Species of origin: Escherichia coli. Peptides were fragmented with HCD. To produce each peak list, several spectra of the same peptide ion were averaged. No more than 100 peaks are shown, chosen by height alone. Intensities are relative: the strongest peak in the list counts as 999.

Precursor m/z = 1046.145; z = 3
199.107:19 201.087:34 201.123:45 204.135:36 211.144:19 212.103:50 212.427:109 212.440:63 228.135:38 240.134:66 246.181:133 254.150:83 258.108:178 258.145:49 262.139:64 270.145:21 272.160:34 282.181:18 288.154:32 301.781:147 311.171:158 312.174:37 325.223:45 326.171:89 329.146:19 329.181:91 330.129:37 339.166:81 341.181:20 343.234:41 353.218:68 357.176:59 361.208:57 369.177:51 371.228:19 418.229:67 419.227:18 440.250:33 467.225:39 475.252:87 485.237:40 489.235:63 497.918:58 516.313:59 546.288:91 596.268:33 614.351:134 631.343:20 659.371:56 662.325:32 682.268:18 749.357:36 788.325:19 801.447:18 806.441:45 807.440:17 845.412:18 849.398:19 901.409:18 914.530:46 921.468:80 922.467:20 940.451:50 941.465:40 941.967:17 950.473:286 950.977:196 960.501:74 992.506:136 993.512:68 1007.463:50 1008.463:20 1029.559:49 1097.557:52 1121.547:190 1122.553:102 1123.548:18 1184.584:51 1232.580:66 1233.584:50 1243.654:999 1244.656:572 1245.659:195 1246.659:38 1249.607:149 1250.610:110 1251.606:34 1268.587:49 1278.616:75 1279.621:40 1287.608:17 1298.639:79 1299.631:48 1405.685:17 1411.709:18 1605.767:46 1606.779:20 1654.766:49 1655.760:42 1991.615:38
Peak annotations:
ion	m/z
y2 +VK	246.18
y3 +D	361.21
y4 +G	418.23
y6 +PV	614.35
y10	960.50
y11 +H	1097.56
y12 +S	1184.58
y13 +N	1298.64
y14 +L	1411.71
y16²⁺ +DY	845.41
y18²⁺ +PI	950.47
y24²⁺	1278.62
y4 M+1	419.23
y18²⁺ M+1	950.98
y13 M+1	1299.63
Proposed peptides:
#1 CMKM[Oxidation]AM[Oxidation]HGVDTPIDYLNSHGTSTPVGDVK - toss-up, 45%
#2 CM[Oxidation]KMAM[Oxidation]HGVDTPIDYLNSHGTSTPVGDVK - long shot, 35%
#3 CM[Oxidation]KM[Oxidation]AMHGVDTPIDYLNSHGTSTPVGDVK - long shot, 15%
Protein: 3-oxoacyl-[acyl-carrier-protein] synthase 1 (fabB, P0A953)